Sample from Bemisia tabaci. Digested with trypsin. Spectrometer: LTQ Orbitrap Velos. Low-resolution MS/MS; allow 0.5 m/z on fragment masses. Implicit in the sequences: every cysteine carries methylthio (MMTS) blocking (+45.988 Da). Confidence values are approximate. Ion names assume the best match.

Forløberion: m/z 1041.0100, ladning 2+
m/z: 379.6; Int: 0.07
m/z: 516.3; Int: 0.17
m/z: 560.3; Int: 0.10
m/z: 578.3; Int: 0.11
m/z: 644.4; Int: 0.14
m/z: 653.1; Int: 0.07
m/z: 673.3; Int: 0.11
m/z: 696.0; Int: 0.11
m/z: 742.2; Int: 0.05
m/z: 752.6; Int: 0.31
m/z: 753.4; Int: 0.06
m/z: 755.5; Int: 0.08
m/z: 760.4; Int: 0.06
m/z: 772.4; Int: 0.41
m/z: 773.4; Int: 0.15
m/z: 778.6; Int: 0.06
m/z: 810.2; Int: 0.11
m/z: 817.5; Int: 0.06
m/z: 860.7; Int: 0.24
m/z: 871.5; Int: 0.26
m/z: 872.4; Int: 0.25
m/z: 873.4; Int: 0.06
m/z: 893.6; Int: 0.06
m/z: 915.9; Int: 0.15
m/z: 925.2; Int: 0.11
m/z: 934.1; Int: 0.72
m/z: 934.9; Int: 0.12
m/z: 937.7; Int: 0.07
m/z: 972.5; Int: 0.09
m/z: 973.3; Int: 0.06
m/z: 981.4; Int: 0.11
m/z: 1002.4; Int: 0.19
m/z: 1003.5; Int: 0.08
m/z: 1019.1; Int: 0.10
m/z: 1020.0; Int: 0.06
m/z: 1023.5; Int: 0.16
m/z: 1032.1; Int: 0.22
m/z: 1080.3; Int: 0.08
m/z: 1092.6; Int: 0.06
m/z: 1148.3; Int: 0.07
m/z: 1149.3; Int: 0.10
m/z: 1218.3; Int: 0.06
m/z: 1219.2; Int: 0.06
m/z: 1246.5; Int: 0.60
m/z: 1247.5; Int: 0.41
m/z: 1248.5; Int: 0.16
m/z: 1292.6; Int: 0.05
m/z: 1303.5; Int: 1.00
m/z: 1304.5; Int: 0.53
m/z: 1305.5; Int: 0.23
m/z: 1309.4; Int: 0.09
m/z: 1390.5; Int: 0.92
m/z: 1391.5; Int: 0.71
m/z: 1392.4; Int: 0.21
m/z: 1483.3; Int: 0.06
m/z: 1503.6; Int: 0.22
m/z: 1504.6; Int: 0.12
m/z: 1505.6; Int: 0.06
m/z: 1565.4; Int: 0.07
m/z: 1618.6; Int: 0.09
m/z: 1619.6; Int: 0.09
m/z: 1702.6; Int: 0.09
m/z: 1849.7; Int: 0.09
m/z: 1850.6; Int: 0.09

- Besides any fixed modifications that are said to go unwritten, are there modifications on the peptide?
  No, none to report.

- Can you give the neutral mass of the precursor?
  It is 2080.005 Da, since (m/z − 1.00728) × 2 gives that value.

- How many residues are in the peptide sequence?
  18 residues long.

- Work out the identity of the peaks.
  516.3 (y4), 644.4 (y5), 772.4 (y6), 871.5 (y7), 1002.4 (y8), 1149.3 (y9), 1246.5 (y10), 1303.5 (y11), 1390.5 (y12), 696.0 (y12^2), 1503.6 (y13), 752.6 (y13^2), 1618.6 (y14), 810.2 (y14^2), 860.7 (y15^2), 934.1 (y16^2), 578.3 (b5), 1309.4 (b12), 1565.4 (b14), 1702.6 (b15), 1849.7 (b16), 981.4 (y17-H2O^2), 560.3 (b5-H2O), 673.3 (b6-H2O), 760.4 (b7-H2O), 817.5 (b8-H2O), 1292.6 (b12-NH3), 1032.1 (precursor-H2O^2), 773.4 (y6 13C), 1003.5 (y8 13C), 1247.5 (y10 13C), 1304.5 (y11 13C), 1391.5 (y12 13C), 1504.6 (y13 13C), 1619.6 (y14 13C), 1850.6 (b16 13C)

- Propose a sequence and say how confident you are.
  TIFTDISGPFMVQQHFGR (prob. 0.90)